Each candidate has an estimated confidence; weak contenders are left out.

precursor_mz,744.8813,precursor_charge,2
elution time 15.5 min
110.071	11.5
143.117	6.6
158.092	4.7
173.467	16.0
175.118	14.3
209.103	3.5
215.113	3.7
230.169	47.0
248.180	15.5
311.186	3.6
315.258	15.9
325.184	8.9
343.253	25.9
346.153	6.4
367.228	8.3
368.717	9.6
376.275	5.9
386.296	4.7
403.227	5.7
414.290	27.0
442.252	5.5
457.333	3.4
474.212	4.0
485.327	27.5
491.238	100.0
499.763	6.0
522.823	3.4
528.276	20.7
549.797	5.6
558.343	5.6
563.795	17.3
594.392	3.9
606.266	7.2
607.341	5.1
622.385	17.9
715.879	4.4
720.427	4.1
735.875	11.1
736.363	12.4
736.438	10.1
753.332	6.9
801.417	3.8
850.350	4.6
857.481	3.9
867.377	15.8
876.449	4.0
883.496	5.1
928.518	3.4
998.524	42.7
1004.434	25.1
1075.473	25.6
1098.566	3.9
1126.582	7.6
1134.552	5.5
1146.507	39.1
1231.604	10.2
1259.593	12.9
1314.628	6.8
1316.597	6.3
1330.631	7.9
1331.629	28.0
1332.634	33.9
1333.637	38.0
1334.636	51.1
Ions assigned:
- 175.12: y1
- 491.24: y5
- 606.27: y6
- 753.33: y7
- 867.38: y8
- 1004.43: y9
- 1075.47: y10
- 1146.51: y11
- 343.25: b1
- 414.29: b2
- 485.33: b3
- 622.39: b4
- 883.50: b6
- 442.25: b6^2
- 998.52: b7
- 499.76: b7^2
- 528.28: b8^2
- 1126.58: b9
- 563.80: b9^2
- 158.09: y1-NH3
- 215.11: y2-NH3
- 346.15: y3-NH3
- 474.21: y5-NH3
- 850.35: y8-NH3
- 315.26: a1
- 386.30: a2
- 457.33: a3
- 594.39: a4
- 735.88: p-H2O^2
- 736.36: p-NH3^2
- 209.10: int(AH)
- 110.07: imm H
- 230.17: whole tag
Shortlist: {"(tmt)-LAAHNFN(deam)GAMGR": "99%"}
Elemental formula: C61[13C]4H102N19[15N]O18S
Monoisotopic mass: 1487.7506 Da
Precursor mass error: -1.7 ppm
Matched intensity: 63%
Bonds covered: 10 of 11
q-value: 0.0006
Protein match: Succinyl-CoA:3-ketoacid-coenzyme A transferase (CTHT_0017510, G0S2K1)
Species: Chaetomium thermophilum
Order not shown by the fragments: M10-G11

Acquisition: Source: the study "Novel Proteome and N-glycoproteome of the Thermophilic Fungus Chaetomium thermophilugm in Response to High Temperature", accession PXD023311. The sample is from Thermochaetoides thermophila. Recorded for this sample: strain: CGMCC 3.17990; material: mycelium; medium: CCM medium; time: 3 days growth; temperature: 30, 50 and 55 °C mixed in one TMT set; fraction: 11. Proteins were cut into peptides with trypsin. The measurements used Q Exactive Plus as the mass spectrometer and HCD for fragmentation.